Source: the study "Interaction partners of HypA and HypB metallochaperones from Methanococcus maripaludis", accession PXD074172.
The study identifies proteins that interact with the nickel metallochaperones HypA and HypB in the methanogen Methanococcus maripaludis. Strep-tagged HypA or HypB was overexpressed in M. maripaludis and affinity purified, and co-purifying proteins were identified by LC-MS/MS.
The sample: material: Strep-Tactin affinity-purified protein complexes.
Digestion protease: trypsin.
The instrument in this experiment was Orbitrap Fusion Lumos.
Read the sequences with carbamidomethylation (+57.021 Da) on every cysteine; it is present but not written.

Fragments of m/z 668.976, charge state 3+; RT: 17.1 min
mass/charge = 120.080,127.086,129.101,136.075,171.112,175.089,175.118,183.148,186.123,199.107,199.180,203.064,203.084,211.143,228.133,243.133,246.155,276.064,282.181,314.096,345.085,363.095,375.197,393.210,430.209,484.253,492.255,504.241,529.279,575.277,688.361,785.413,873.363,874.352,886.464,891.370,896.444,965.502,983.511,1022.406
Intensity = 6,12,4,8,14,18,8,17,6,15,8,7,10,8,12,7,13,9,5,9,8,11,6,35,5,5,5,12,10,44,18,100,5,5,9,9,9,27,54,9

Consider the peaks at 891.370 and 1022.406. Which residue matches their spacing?
The observed gap, 131.036, agrees with the residue mass of methionine (M), 131.040.

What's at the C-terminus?
Arginine, written R.

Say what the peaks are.
175.118: y1 +R
246.155: y2 +A
375.197: y3 +E
504.241: y4 +E
575.277: y5 +A
688.361: y6 +L
785.413: y7 +P
393.210: y7++
886.464: y8 +T
983.511: y9 +P
492.255: y9++
203.084: b2 +AM
430.209: b4 +LN
529.279: b5 +V
891.370: b8 +CDS
1022.406: b9 +M
965.502: y9-H2O
873.363: b8-H2O
175.089: a2
171.112: internal PT-CO
183.148: internal PL-CO
199.107: internal PT
203.064: internal DS
211.143: internal PL
228.133: internal LN
276.064: internal CD
282.181: internal PLA
345.085: internal CDS-H2O
363.095: internal CDS

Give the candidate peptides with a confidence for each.
AMLNVCDSMPTPLAEEAR
Est. probability: 99%
Alternatives: nothing close

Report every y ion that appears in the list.
y1, y2, y3, y4, y5, y6, y7, y8 and y9.

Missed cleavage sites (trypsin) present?
No site was missed.